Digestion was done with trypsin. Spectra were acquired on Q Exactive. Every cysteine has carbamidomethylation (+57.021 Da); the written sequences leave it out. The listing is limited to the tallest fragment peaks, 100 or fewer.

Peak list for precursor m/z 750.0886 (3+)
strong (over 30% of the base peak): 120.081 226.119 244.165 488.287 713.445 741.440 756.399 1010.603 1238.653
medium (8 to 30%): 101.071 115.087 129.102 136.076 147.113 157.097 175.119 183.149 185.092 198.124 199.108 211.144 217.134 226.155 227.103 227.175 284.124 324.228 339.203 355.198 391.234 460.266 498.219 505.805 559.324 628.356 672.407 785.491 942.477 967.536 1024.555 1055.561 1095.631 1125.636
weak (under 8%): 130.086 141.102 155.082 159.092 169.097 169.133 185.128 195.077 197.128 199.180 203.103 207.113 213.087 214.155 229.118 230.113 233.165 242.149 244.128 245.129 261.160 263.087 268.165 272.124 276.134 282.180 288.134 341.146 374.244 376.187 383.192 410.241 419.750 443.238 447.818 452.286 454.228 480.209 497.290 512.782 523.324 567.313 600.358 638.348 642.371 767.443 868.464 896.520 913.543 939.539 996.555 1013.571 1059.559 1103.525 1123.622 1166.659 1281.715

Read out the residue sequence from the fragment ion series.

The precursor ion (m/z 750.0886, charge 3+) has a neutral mass of 2247.244 Da.

y ladder (C-terminus first), start = water + proton (19.018):
y1 147.113: +128.095 = K
y2 244.165: +97.052 = P
y3 391.234: +147.069 = F
y4 488.287: +97.053 = P
y5 559.324: +71.037 = A
y6 672.407: +113.083 = L/I
y7 785.491: +113.084 = L/I
y8 913.543: +128.052 = Q
y9 1010.603: +97.060 = P
y10 1125.636: +115.033 = D
y12 1281.715: +156.079 = a gap that fits G + V (order open)
Final y -> MH+: 966.54 = a gap, left open

From a start of one proton (1.007), the b ions read from the N-terminal end:
b(n) 157.097: +156.090 = a gap that fits R, or G + V (order open)
b(n) 460.266: +303.169 = a gap that fits F + R (order open)
b(n) 628.356: +168.090 = a gap that fits A + P (order open)
b(n) 741.440: +113.084 = L/I
b(n) 967.536: +226.096 = a gap that fits E + P (order open)
b(n) 1024.555: +57.019 = G
b(n) 1123.622: +99.067 = V
b(n) 1238.653: +115.031 = D

Reading, N- to C-terminus: <156.090><303.169><168.090>L<226.096>GVDPQLLAPFPK (unresolved stretches are given as masses). L = Leu or Ile.

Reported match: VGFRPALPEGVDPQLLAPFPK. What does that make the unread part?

156.090 = VG (calculated 156.090)
303.169 = FR (calculated 303.170)
168.090 = PA (calculated 168.090)
226.096 = PE (calculated 226.095)
Whole peptide: calculated 2247.242 Da, measured 2247.244.

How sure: 99%
Marked peaks: 147.113 is y1; 244.165 is y2; 391.234 is y3; 488.287 is y4; 559.324 is y5; 672.407 is y6; 785.491 is y7; 913.543 is y8; 1010.603 is y9; 505.805 is y9++; 1125.636 is y10; 1281.715 is y12; 157.097 is b2; 460.266 is b4; 628.356 is b6; 741.440 is b7; 419.750 is b8++; 967.536 is b9; 1024.555 is b10; 512.782 is b10++; 1123.622 is b11; 1238.653 is b12; 130.086 is y1-NH3; 226.155 is y2-H2O; 896.520 is y8-NH3; 497.290 is y9-NH3++; 443.238 is b4-NH3; 129.102 is a2; 600.358 is a6; 713.445 is a7; 939.539 is a9; 1095.631 is a11; 141.102 is int(PA-CO); 169.097 is int(PA); 183.149 is int(LP-CO); 185.092 is int(DP-CO); 185.128 is int(AL); 198.124 is int(PQ-CO); 199.108 is int(PE-CO); 199.180 is int(LL-CO); 211.144 is int(LP); 213.087 is int(DP); 214.155 is int(QL-CO); 217.134 is int(PF-CO); 226.119 is int(PQ); 227.103 is int(PE); 227.175 is int(LL); 242.149 is int(QL); 245.129 is int(PF); 272.124 is int(GVD); 282.180 is int(PAL); 284.124 is int(PEG); 339.203 is int(PQL); 341.146 is int(DPQ); 383.192 is int(PEGV); 452.286 is int(PQLL); 454.228 is int(DPQL); 498.219 is int(PEGVD); 523.324 is int(PQLLA); 101.071 is imm(Q); 120.081 is imm(F)